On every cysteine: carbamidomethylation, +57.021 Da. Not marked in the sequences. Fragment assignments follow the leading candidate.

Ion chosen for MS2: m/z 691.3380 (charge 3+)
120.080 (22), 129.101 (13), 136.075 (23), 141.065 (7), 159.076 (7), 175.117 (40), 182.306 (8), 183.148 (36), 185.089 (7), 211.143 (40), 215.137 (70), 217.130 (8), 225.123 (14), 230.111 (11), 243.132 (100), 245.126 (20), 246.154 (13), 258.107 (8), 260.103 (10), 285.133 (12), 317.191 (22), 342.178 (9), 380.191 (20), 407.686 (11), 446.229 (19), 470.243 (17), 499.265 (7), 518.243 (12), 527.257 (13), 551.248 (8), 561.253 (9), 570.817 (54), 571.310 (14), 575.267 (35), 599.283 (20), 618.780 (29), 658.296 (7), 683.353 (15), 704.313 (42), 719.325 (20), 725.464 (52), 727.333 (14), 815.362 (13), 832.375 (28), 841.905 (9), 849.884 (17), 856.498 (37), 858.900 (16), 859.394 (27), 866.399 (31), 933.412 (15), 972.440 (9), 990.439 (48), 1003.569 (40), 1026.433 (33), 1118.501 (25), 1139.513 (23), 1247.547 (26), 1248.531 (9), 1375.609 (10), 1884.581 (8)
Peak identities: 243.132 [b2]; 215.137 [a2]; 990.439 [y9]; 704.313 [y6]; 175.117 [y1]; 211.143 [int(IP)]; 183.148 [int(IP-CO)]; 575.267 [y5]; 832.375 [y7]; 1247.547 [y11]; 1118.501 [y10]; 317.191 [y3]; 599.283 [int(PLMQE)]; 446.229 [y4]; 470.243 [int(PLMQ)]; 849.884 [y15-H2O(2+)]; 858.900 [y15(2+)]; 933.412 [y8]; 225.123 [b2-H2O]; 246.154 [y2]; 815.362 [y7-NH3]; 407.686 [y7-H2O(2+)]; 230.111 [int(TQ)]; 260.103 [int(MQ)]; 1375.609 [y12]; 972.440 [y9-H2O]; 551.248 [y10-NH3(2+)]; 258.107 [int(QE)]; 141.065 [int(GT-H2O)]; 159.076 [int(GT)]
Plausible peptides: {"ELIPLMQEQGTQEEEAAR": "99%"}
Elemental formula: C86H142N24O33S | Error: +1.4 ppm | Explained intensity: 55% | Bond coverage: 14 of 17 | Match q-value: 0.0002 | Neutral mass: 2070.992 Da | Order taken from the database: E1-L2, P4-M6

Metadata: The digestion used trypsin. Measured on Orbitrap Exploris 480 (HCD).